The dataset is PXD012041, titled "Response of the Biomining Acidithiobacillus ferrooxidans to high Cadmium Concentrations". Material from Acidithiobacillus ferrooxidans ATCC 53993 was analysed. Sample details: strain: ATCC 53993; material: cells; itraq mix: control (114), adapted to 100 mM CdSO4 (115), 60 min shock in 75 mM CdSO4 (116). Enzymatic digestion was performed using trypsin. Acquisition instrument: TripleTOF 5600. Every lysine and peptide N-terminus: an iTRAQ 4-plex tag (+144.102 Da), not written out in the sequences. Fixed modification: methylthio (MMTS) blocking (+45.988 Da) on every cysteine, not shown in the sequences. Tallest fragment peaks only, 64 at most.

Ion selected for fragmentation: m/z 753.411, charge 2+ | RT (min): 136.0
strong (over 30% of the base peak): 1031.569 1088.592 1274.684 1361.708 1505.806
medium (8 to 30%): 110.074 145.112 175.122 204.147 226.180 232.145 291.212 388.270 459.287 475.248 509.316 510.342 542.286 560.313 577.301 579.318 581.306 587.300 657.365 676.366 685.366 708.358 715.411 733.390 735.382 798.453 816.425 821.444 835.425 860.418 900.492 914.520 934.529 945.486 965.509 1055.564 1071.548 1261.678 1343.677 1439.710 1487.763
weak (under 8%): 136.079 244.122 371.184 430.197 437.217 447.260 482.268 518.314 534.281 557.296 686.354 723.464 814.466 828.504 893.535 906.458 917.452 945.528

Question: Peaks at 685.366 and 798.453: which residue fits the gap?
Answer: The observed gap, 113.087, agrees with the residue mass of leucine or isoleucine (L/I), 113.084.

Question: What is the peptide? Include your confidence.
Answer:
1) SWGPLLEQYLR [99%]

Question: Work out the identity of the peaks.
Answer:
y1	175.122
a1	204.147
b1	232.145
b3	475.248
y4	579.318
b5	685.366
y5	708.358
b6	798.453
y6	821.444
y7	934.529
y8	1031.569
b8	1055.564
y9	1088.592
y10	1274.684
p	1505.806

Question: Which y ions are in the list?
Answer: y1, y4, y5, y6, y7, y8, y9 and y10.